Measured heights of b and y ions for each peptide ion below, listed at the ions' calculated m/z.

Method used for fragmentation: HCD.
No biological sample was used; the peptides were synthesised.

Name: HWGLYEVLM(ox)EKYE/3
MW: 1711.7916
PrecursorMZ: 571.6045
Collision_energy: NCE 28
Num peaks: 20
148.0604 20 y1
311.1237 12 y2
324.1455 21 b2
358.1520 5 y5^2
381.1670 5 b3
393.6821 7 b6^2
414.6940 27 y6^2
439.2187 19 y3
443.2163 6 b7^2
494.2510 40 b4
568.2613 36 y4
657.3143 37 b5
715.2967 64 y5
783.3765 6 b12^2
786.3569 100 b6
788.3736 12 y12^2
828.3808 44 y6
885.4254 52 b7
927.4492 9 y7
998.5094 10 b8

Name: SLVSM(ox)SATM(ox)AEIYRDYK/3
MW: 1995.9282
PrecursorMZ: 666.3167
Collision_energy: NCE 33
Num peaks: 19
147.1128 23 y1
201.1234 100 b2
300.1918 9 b3
310.1761 49 y2
425.2031 5 y3
581.3042 11 y4
621.2913 6 b6
653.3108 9 y10^2
688.8294 9 y11^2
732.3454 25 y12^2
805.8631 10 y13^2
849.3791 28 y14^2
857.4516 21 y6
898.9133 10 y15^2
986.4942 18 y7
1057.5312 25 y8
1204.5667 8 y9
1305.6144 13 y10
1463.6835 7 y12

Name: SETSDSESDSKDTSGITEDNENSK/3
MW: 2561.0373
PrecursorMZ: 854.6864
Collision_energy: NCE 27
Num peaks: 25
217.0819 38 b2
318.1296 12 b3
348.1878 5 y3
405.1616 12 b4
468.6989 17 y8^2
520.1885 5 b5
591.2733 13 y5
607.2206 7 b6
706.3002 23 y6
757.2922 12 b15^2
812.8685 10 y15^2
813.8343 12 b16^2
835.3428 35 y7
913.8979 19 y17^2
936.3905 100 y8
978.4193 12 y18^2
1021.9352 20 y19^2
1049.4746 9 y9
1079.4487 31 y20^2
1106.4960 16 y10
1122.9647 22 y21^2
1164.9572 11 b22^2
1173.4886 30 y22^2
1193.5281 15 y11
1513.5773 9 b15

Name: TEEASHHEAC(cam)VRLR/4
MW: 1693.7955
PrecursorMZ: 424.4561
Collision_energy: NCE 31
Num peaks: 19
175.1190 10 y1
231.0975 29 b2
288.2030 2 y2
347.5188 24 y8^3
352.2052 2 y5^2
360.1401 2 b3
387.7238 22 y6^2
393.2051 37 y9^3
422.2158 27 y10^3
445.8948 43 y11^3
452.2451 35 y7^2
488.9090 77 y12^3
520.7745 100 y8^2
531.9232 32 y13^3
589.3040 19 y9^2
632.8200 28 y10^2
668.3386 21 y11^2
732.8599 2 y12^2
774.4403 1 y6